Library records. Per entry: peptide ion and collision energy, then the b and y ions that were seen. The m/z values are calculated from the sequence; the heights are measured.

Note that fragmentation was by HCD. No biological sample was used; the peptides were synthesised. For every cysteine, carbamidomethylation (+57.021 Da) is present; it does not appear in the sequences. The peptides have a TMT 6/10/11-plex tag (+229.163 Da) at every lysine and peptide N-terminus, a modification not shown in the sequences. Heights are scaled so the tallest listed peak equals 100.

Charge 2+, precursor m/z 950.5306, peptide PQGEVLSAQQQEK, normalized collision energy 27
376.276:100 = y1
455.282:43 = b2
505.318:34 = y2
512.303:13 = b3
633.377:29 = y3
641.346:49 = b4
740.414:59 = b5
761.435:23 = y4
853.498:60 = b6
889.494:27 = y5
940.530:29 = b7
960.531:21 = y6
1047.563:50 = y7
1139.626:11 = b9
1160.647:29 = y8
1259.716:14 = y9
1267.684:10 = b10
1395.743:9 = b11
1445.780:7 = y11
1524.786:16 = b12

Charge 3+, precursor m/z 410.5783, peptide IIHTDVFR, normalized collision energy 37
175.119:30 = y1
297.202:8 = b3²⁺
322.187:12 = y2
343.254:100 = b1
347.726:4 = b4²⁺
387.698:3 = y6²⁺
405.240:14 = b5²⁺
421.256:46 = y3
456.338:89 = b2
536.283:26 = y4
593.397:4 = b3
637.330:30 = y5
774.389:3 = y6
887.473:1 = y7

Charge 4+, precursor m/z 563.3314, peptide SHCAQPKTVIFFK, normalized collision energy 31
227.634:3 = b2²⁺
262.176:3 = y2²⁺
307.650:25 = b3²⁺
317.202:3 = b1
335.710:5 = y3²⁺
343.168:33 = b4²⁺
376.276:44 = y1
407.197:73 = b5²⁺
423.238:17 = b7³⁺
454.261:17 = b2
456.920:36 = b8³⁺
489.943:29 = b9³⁺
523.344:59 = y2
576.660:5 = b11³⁺
614.292:6 = b3
634.353:4 = b7²⁺
670.413:70 = y3
670.939:3 = y7²⁺
684.877:6 = b8²⁺
685.329:19 = b4
719.465:100 = y8²⁺
734.411:20 = b9²⁺
783.497:54 = y4
790.953:16 = b10²⁺
813.388:13 = b5
819.013:6 = y10²⁺
864.487:10 = b11²⁺
882.565:6 = y5
983.613:5 = y6

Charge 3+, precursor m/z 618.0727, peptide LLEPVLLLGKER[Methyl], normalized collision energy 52
189.135:41 = y1
318.177:3 = y2
343.254:77 = b1
456.338:54 = b2
536.358:3 = y7²⁺
585.381:100 = b3
634.419:1 = y9²⁺
675.435:5 = y3
682.434:17 = b4
732.457:5 = y4
781.502:16 = b5
845.541:4 = y5
894.586:3 = b6
958.625:4 = y6
1071.709:3 = y7
1170.777:2 = y8
1267.830:2 = y9

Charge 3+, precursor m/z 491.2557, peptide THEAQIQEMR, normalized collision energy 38
175.119:29 = y1
234.642:46 = b2²⁺
299.163:100 = b3²⁺
306.159:57 = y2
331.218:29 = b1
334.682:57 = b4²⁺
398.711:34 = b5²⁺
435.202:21 = y3
455.253:4 = b6²⁺
468.277:98 = b2
563.261:57 = y4
597.319:32 = b3
668.357:38 = b4
676.345:50 = y5
796.415:15 = b5
804.403:25 = y6
875.440:18 = y7
909.499:1 = b6
1004.483:3 = y8

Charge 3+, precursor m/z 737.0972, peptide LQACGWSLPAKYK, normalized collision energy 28
343.254:43 = b1
376.276:100 = y1
471.313:32 = b2
532.847:87 = y5²⁺
539.339:24 = y2
542.350:17 = b3
589.389:21 = y6²⁺
632.905:10 = y7²⁺
702.381:24 = b4
754.456:15 = y9²⁺
759.402:28 = b5
834.471:14 = y10²⁺
869.989:18 = y11²⁺
896.597:10 = y3
917.508:24 = b12²⁺
934.019:22 = y12²⁺
945.481:13 = b6
967.634:11 = y4
1032.513:35 = b7
1064.687:76 = y5
1145.598:34 = b8

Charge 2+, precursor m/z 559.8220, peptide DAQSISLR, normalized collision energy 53
175.119:100 = y1
288.203:10 = y2
345.197:72 = b1
375.235:7 = y3
416.234:48 = b2
488.319:3 = y4
544.293:59 = b3
575.351:4 = y5
631.325:36 = b4
703.410:1 = y6
744.409:3 = b5
774.447:11 = y7
831.441:1 = b6

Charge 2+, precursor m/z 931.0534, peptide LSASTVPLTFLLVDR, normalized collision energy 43
175.119:100 = y1
290.146:9 = y2
343.254:49 = b1
389.214:7 = y3
430.286:42 = b2
501.323:23 = b3
502.298:10 = y4
588.355:34 = b4
615.382:7 = y5
689.403:58 = b5
762.451:6 = y6
788.472:67 = b6
863.499:5 = y7
885.524:1 = b7
976.583:1 = y8
998.608:4 = b8
1073.635:28 = y9
1099.656:3 = b9
1172.704:7 = y10
1246.724:1 = b10
1273.751:5 = y11
1359.808:1 = b11
1360.783:8 = y12
1431.821:6 = y13
1518.853:13 = y14
1686.988:3 = b14

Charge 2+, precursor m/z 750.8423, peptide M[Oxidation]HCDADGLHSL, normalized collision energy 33
110.071:100 = imm. H
219.134:5 = y2
356.193:52 = y3
377.206:9 = b1
430.683:3 = b5²⁺
469.277:3 = y4
488.197:9 = b6²⁺
514.265:6 = b2
516.707:57 = b7²⁺
526.298:16 = y5
573.250:8 = b8²⁺
641.325:2 = y6
641.779:35 = b9²⁺
685.295:18 = b10²⁺
712.362:8 = y7
789.322:10 = b4
860.359:3 = b5
975.386:15 = b6
1032.408:15 = b7
1124.479:4 = y10
1145.492:45 = b8

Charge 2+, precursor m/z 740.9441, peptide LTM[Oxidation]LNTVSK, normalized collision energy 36
343.254:100 = b1
376.276:48 = y1
444.302:52 = b2
463.308:87 = y2
562.376:39 = y3
591.337:17 = b3
663.424:39 = y4
704.421:9 = b4
777.467:52 = y5
818.464:9 = b5
890.551:30 = y6
919.512:9 = b6
1018.580:9 = b7
1037.586:4 = y7
1138.634:9 = y8